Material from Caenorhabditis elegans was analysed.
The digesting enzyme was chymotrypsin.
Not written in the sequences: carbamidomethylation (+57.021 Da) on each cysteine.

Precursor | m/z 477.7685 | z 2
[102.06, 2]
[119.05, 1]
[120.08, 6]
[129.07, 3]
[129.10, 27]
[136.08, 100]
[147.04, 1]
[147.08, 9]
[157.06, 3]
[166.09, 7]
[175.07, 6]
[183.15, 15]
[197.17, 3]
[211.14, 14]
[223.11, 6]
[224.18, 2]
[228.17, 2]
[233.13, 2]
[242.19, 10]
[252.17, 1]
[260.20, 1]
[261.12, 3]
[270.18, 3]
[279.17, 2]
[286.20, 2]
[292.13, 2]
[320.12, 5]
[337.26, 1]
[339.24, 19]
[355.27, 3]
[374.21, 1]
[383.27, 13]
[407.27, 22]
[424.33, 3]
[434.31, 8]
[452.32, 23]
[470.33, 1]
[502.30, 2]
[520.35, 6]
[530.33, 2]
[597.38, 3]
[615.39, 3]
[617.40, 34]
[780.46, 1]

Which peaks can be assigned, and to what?
166.09 → y1
279.17 → y2
407.27 → y3
520.35 → y4
617.40 → y5
780.46 → y6
175.07 → b2
157.06 → b2-H2O
320.12 → b3-H2O
147.08 → a2
183.15 → int(PI-CO)
211.14 → int(PI)
233.13 → int(YP-CO)
242.19 → int(IK)
261.12 → int(YP)
339.24 → int(PIK)
355.27 → int(IKL)
374.21 → int(YPI)
452.32 → int(PIKL)
502.30 → int(YPIK)
120.08 → imm F
136.08 → imm Y

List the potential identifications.
SSYPIKLF - almost certain, 99%

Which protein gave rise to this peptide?
Translocon Sec61/SecY plug domain-containing protein (sec-61.a, O18239), residues 277 to 284.